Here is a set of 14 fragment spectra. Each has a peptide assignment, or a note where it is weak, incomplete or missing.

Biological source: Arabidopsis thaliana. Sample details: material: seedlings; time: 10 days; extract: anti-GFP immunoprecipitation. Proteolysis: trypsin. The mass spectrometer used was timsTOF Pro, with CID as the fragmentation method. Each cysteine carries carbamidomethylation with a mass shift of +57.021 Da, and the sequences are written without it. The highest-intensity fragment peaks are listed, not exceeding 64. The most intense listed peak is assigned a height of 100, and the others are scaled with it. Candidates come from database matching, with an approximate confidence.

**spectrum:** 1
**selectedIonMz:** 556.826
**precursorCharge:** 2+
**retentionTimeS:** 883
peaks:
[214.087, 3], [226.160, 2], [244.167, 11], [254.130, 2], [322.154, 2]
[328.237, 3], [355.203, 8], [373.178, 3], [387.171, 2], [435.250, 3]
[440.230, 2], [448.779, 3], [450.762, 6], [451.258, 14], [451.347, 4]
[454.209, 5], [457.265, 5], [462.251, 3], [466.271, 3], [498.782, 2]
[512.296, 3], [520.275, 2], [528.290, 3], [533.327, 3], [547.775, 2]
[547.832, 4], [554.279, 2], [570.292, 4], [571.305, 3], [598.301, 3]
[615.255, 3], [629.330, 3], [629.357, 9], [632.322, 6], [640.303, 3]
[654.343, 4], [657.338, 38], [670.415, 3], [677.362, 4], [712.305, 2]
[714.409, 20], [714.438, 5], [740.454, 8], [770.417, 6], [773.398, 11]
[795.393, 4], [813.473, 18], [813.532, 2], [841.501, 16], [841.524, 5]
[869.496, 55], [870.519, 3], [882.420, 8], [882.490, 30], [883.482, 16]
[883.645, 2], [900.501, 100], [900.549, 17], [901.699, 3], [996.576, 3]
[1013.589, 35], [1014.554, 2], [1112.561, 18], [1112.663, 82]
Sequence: VISVNRAEPK (99%)
Annotated peaks:
- 244.17: y2
- 714.41: y6
- 813.47: y7
- 900.50: y8
- 450.76: y8++
- 1013.59: y9
- 740.45: b7
- 869.50: b8
- 435.25: b8++
- 226.16: y2-H2O
- 355.20: y3-H2O
- 882.49: y8-H2O
- 883.48: y8-NH3
- 996.58: y9-NH3
- 498.78: y9-NH3++
- 841.50: a8
- 547.83: precursor-H2O++
- 1112.66: precursor

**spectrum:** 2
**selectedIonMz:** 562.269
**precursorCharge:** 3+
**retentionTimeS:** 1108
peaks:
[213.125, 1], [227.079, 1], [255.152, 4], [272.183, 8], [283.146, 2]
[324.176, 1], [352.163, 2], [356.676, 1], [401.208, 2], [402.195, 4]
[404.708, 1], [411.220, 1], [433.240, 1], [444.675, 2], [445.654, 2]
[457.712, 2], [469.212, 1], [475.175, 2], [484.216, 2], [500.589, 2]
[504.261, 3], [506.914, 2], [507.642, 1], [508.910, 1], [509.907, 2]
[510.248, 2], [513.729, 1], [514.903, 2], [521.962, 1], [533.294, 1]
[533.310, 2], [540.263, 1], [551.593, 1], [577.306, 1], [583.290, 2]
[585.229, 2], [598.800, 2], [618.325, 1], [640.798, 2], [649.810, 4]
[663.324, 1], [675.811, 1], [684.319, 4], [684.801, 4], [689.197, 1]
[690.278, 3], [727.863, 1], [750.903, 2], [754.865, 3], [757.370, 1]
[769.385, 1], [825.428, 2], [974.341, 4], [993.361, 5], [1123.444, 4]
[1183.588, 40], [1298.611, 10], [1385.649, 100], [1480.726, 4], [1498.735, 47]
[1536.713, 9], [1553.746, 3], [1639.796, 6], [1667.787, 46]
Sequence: WISDSRDEYTKER (90%)
Annotated peaks:
- 533.31: y4
- 825.43: y6
- 1183.59: y9
- 1298.61: y10
- 649.81: y10++
- 1385.65: y11
- 1498.74: y12
- 540.26: y8-NH3++
- 583.29: y9-H2O++
- 640.80: y10-H2O++
- 684.32: y11-H2O++
- 1480.73: y12-H2O
- 272.18: a2

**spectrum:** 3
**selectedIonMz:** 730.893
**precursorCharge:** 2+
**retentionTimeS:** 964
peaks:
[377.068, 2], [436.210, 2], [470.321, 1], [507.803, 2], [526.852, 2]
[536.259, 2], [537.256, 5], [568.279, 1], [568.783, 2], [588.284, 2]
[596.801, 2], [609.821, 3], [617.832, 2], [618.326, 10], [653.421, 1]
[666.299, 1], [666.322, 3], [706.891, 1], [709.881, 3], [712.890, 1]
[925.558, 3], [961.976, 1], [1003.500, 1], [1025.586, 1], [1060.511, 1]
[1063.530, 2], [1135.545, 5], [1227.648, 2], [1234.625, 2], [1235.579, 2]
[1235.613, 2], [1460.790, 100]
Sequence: LIVGGGRAAETSDSK (90%)
Annotated peaks:
- 436.21: y4
- 537.26: y5
- 666.30: y6
- 1135.55: y12
- 568.28: y12++
- 1234.63: y13
- 653.42: b7
- 1025.59: b11
- 1227.65: b13
- 1003.50: y10-H2O
- 1060.51: y11-H2O
- 1460.79: precursor

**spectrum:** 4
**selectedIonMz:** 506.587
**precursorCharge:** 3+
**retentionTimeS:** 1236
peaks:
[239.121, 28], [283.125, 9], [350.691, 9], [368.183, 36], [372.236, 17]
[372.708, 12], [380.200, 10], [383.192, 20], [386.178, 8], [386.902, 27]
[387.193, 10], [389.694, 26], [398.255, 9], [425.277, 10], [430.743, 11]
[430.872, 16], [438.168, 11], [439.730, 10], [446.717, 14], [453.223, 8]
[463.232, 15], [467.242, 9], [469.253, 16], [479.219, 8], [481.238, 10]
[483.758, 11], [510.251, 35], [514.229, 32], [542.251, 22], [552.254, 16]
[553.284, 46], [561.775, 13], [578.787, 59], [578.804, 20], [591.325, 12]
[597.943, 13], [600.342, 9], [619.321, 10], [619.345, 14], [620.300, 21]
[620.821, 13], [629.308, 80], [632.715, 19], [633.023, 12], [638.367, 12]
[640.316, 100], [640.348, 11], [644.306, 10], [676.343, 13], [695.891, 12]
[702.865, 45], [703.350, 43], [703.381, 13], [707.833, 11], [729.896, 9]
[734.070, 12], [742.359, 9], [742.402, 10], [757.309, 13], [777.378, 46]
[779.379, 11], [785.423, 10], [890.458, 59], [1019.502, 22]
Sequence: IFTHEIHSSYAGR (99%)
Annotated peaks:
- 553.28: y5
- 640.32: y6
- 777.38: y7
- 890.46: y8
- 1019.50: y9
- 510.25: y9++
- 578.79: y10++
- 629.31: y11++
- 439.73: b7++
- 620.30: y11-H2O++
- 380.20: int(HEI)

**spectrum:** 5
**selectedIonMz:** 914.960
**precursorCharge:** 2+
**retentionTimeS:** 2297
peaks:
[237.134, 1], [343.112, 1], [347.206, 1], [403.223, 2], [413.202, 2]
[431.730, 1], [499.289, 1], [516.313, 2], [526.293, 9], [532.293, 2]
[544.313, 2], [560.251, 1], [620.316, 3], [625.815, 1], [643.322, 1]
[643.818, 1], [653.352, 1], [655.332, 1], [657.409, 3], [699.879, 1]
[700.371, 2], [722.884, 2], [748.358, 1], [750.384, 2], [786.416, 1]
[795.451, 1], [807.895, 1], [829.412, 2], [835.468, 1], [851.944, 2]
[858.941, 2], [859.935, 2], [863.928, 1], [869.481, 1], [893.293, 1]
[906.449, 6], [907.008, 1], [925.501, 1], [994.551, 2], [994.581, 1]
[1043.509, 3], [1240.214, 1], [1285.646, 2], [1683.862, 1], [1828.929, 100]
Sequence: ITDTILEHASQICAEK (90%)
Annotated peaks:
- 620.32: y5
- 748.36: y6
- 906.45: y8
- 1043.51: y9
- 1285.65: y11
- 643.32: y11++
- 699.88: y12++
- 750.38: y13++
- 807.90: y14++
- 544.31: b5
- 786.42: b7
- 994.55: b9
- 413.20: b4-H2O
- 526.29: b5-H2O
- 653.35: b12-NH3++
- 516.31: a5
- 1828.93: precursor
- 643.82: y11++ isotope

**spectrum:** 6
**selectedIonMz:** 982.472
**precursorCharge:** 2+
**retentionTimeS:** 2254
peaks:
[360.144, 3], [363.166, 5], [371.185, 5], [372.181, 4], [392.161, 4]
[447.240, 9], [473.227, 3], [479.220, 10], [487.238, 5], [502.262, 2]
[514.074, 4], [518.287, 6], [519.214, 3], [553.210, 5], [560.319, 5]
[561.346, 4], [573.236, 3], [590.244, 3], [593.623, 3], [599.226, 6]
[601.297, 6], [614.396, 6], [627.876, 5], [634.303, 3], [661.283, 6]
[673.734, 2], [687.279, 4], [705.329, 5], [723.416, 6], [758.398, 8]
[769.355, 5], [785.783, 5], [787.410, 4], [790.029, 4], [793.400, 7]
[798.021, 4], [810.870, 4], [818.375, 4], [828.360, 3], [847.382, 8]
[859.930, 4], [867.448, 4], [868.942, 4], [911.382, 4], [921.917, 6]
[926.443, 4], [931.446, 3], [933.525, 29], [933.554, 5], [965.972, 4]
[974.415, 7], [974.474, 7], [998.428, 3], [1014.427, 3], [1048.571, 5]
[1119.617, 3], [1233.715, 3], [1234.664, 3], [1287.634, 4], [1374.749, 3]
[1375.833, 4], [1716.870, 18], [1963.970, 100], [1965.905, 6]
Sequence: MVCAQAANANPLYLHYK (90%)
Annotated peaks:
- 447.24: y3
- 560.32: y4
- 933.53: y7
- 787.41: y14++
- 590.24: b5
- 661.28: b6
- 828.36: b8-H2O
- 1014.43: b10-NH3
- 1963.97: precursor

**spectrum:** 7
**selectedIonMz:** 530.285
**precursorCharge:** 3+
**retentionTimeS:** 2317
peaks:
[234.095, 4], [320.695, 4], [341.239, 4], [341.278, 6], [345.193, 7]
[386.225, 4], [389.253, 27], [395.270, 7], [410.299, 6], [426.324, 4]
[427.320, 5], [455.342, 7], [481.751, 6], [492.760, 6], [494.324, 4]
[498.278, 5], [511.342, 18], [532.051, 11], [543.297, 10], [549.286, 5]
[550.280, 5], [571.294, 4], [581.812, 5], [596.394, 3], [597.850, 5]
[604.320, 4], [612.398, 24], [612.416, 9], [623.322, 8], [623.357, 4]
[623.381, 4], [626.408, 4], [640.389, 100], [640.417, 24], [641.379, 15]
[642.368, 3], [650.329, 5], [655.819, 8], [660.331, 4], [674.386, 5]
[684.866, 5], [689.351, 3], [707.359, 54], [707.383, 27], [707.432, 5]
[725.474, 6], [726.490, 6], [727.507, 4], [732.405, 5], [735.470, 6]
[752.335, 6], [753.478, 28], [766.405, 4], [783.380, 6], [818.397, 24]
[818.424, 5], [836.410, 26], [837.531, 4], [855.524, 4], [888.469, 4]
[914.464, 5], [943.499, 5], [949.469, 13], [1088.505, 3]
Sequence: RALLGEIEGTCITR (90%)
Annotated peaks:
- 389.25: y3
- 549.29: y4
- 650.33: y5
- 707.36: y6
- 836.41: y7
- 949.47: y8
- 511.34: b5
- 640.39: b6
- 320.70: b6++
- 753.48: b7
- 689.35: y6-H2O
- 818.40: y7-H2O
- 623.36: b6-NH3
- 735.47: b7-H2O
- 725.47: a7

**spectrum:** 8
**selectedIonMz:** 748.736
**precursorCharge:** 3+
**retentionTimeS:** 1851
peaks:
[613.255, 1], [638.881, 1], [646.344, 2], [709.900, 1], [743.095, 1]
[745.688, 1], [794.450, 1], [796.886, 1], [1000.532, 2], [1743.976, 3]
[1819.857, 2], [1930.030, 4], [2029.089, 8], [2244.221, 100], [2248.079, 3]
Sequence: SKVDAPVEKPPKFYPAEDVK (60%); else something else (40%)
Annotated peaks:
- 709.90: y12++
- 1930.03: y17
- 2029.09: y18

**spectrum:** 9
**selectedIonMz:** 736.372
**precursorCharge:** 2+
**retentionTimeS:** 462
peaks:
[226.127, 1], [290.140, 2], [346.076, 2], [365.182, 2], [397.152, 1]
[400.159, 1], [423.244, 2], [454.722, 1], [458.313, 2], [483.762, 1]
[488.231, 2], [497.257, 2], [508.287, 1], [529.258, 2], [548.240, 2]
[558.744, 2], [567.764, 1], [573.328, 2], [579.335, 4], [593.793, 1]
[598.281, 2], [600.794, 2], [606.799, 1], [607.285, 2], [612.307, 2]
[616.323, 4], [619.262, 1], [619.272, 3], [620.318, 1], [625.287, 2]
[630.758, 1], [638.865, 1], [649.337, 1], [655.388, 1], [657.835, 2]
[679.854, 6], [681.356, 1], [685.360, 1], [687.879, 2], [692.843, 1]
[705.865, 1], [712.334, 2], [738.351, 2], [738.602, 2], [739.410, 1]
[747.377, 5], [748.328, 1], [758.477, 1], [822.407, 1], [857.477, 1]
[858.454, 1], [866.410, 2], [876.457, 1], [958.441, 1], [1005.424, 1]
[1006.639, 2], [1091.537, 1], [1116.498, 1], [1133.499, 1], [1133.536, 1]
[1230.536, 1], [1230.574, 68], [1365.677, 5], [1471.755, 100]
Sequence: LKPQEEKAEEDR (99%)
Annotated peaks:
- 290.14: y2
- 548.24: y4
- 619.27: y5
- 747.38: y6
- 1133.50: y9
- 1230.57: y10
- 365.18: y6-H2O++
- 1116.50: y9-NH3
- 558.74: y9-NH3++
- 607.29: y10-NH3++
- 1471.76: precursor
- 612.31: int(PQEEK)

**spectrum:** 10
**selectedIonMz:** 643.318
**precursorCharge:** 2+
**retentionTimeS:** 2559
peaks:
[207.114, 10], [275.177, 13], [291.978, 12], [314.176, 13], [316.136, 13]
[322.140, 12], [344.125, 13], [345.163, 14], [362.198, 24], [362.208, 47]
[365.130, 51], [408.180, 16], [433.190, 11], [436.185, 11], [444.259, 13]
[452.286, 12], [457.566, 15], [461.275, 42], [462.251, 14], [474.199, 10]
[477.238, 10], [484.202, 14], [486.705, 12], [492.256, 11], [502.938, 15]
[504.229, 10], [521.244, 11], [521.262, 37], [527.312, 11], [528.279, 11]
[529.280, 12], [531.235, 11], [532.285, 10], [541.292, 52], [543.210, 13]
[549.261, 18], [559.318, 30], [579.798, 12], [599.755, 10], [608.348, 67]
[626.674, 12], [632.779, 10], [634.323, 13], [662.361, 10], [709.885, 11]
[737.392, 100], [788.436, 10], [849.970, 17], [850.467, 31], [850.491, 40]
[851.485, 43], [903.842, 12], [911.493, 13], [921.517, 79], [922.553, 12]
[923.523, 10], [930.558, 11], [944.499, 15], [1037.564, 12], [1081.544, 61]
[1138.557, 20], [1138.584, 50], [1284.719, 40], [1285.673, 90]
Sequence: FGCALEFVTNK (99%)
Annotated peaks:
- 362.21: y3
- 461.28: y4
- 608.35: y5
- 737.39: y6
- 850.47: y7
- 921.52: y8
- 1081.54: y9
- 1138.56: y10
- 365.13: b3
- 549.26: b5
- 531.24: b5-H2O
- 521.26: a5
- 634.32: precursor-H2O++
- 314.18: int(ALE)
- 345.16: int(CAL)
- 477.24: int(EFVT)

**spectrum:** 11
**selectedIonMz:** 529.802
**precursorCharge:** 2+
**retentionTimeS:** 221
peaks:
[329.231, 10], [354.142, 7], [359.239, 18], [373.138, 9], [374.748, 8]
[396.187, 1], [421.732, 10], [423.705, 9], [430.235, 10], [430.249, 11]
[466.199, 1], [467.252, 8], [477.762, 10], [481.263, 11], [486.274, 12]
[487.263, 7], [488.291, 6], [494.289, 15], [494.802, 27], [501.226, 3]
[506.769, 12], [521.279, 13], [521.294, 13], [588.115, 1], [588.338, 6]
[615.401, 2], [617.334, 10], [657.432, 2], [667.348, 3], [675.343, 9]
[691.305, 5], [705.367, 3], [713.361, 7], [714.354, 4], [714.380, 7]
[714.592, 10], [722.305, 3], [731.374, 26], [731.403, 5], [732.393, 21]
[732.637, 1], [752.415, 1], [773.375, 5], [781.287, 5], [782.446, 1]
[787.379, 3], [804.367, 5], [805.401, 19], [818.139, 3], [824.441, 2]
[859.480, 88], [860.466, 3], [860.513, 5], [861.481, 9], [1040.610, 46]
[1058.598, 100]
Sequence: AKKNEELAR (99%)
Annotated peaks:
- 359.24: y3
- 488.29: y4
- 617.33: y5
- 731.37: y6
- 859.48: y7
- 430.24: y7++
- 494.29: y8++
- 713.36: y6-H2O
- 714.35: y6-NH3
- 421.73: y7-NH3++
- 521.29: precursor-NH3++
- 373.14: int(NEE)

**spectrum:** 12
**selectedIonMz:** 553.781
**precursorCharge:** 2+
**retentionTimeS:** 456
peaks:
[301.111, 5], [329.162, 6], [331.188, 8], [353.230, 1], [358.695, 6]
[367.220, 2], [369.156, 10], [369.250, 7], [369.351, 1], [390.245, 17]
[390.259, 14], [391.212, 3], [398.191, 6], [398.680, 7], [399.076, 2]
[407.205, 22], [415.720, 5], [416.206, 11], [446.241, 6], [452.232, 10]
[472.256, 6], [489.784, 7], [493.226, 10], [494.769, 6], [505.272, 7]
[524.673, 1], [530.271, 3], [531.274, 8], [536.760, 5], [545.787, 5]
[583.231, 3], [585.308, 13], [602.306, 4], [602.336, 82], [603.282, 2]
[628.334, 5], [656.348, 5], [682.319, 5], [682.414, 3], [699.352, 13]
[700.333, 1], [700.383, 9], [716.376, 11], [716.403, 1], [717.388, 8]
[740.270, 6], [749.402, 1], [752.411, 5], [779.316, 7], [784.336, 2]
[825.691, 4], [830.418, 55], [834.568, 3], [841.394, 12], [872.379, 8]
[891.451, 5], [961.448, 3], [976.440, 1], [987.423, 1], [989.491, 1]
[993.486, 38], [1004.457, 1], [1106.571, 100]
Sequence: LYNNPDKSR (99%)
Annotated peaks:
- 390.25: y3
- 505.27: y4
- 602.34: y5
- 716.38: y6
- 358.70: y6++
- 830.42: y7
- 415.72: y7++
- 993.49: y8
- 602.31: b5
- 585.31: y5-NH3
- 699.35: y6-NH3
- 407.21: y7-NH3++
- 976.44: y8-NH3
- 1106.57: precursor

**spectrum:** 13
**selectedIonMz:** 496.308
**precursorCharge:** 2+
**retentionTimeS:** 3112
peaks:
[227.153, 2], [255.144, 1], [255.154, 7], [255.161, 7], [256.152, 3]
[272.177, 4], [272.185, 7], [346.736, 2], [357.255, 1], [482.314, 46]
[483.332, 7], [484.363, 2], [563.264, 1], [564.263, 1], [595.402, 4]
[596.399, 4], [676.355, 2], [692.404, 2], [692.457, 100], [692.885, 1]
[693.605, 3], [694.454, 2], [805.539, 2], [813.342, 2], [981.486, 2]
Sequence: WIPLPLPR (99%)
Annotated peaks:
- 482.31: y4
- 595.40: y5
- 692.46: y6
- 805.54: y7
- 255.14: y2-NH3
- 272.18: a2

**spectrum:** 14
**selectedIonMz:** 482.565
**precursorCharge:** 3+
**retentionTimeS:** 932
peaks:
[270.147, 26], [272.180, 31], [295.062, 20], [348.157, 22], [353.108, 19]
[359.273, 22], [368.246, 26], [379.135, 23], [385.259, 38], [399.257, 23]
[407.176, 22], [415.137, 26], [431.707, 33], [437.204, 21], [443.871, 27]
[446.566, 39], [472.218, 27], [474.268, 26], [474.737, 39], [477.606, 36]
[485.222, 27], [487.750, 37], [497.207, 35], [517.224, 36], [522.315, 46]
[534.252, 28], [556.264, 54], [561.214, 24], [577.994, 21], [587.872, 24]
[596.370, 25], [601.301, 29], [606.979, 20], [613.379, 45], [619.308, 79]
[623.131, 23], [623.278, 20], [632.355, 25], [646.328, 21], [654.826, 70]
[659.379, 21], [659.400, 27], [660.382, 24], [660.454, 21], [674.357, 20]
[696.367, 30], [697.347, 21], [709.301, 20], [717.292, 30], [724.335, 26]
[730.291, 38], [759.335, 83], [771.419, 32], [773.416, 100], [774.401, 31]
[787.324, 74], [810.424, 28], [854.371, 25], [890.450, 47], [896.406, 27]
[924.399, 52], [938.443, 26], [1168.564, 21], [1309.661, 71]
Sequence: HAAEFACHHIPR (99%)
Annotated peaks:
- 385.26: y3
- 522.32: y4
- 659.38: y5
- 890.45: y7
- 619.31: y10++
- 654.83: y11++
- 556.26: b5
- 787.32: b7
- 924.40: b8
- 759.34: a7